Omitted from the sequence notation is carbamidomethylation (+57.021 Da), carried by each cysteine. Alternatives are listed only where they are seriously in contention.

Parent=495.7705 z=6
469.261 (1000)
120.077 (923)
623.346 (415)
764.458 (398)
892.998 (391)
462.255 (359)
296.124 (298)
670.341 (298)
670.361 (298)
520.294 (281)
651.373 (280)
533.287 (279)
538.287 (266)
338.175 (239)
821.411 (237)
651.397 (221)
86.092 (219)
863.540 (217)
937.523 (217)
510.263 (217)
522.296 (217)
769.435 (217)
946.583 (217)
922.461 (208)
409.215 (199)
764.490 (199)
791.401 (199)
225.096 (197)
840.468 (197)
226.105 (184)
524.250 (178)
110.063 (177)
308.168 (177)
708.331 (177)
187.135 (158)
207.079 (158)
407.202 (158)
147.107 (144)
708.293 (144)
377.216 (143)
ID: LLSHSLLVTLASHLPSDFTPAVHASLDK
Assignment confidence: probable, 90%
Monoisotopic mass: 2968.6022 Da
Error: -7.7 ppm
Share of listed intensity explained: 41%
Bond coverage: 10 of 27
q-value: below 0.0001
Order not fixed by the main ion series: L1-L6, T9-D17, F18-T19, S25-K28
Ion assignments: 462.255 is y4, 533.287 is y5, 670.361 is y6, 769.435 is y7, 840.468 is y8, 937.523 is y9, 469.261 is y9^2+, 651.373 is b6, 764.458 is b7, 863.540 is b8, 892.998 is b17^2+, 520.294 is b5-18, 946.583 is b9-18

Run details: Material from Homo sapiens was analysed. The digest was prepared with trypsin. Acquisition instrument: TripleTOF 5600.